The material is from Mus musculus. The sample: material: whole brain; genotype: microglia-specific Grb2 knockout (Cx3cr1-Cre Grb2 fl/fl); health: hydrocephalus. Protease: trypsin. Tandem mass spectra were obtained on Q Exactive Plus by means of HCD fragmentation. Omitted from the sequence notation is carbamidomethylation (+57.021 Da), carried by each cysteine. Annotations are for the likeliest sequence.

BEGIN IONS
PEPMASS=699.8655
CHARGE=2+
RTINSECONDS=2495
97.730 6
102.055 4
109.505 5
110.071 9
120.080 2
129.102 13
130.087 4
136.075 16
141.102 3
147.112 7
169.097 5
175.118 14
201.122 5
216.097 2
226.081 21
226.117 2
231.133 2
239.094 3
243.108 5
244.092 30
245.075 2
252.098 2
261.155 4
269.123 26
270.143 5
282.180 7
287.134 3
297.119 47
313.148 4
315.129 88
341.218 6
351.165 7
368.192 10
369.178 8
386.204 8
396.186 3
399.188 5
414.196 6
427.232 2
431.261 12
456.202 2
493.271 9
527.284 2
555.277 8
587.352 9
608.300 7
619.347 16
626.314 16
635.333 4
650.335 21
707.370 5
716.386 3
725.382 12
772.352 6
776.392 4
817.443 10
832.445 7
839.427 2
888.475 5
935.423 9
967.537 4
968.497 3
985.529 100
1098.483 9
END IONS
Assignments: {"y1": 147.112, "y2": 261.155, "y4": 431.261, "y6": 587.352, "y7": 716.386, "y8": 817.443, "y9": 888.475, "y10": 985.529, "y10++": 493.271, "b2": 244.092, "b3": 315.129, "b4": 414.196, "y1-H2O": 129.102, "y1-NH3": 130.087, "y10-NH3": 968.497, "b2-H2O": 226.081, "b3-H2O": 297.119, "b4-H2O": 396.186, "a1": 102.055, "a2": 216.097, "a3": 287.134, "a4": 386.204, "int PA-CO": 141.102, "int PA": 169.097, "int PAT": 270.143, "int PATE": 399.188, "int PATEGV": 555.277}
Potential peptides:
  ENAVPATEGVAVNK - almost certain, 99%
Modifications: none | Chemical formula: C59H99N17O22 | Intensity explained: 60% | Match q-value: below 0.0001 | Taxon: Mus musculus | Measured neutral mass: 1397.716 Da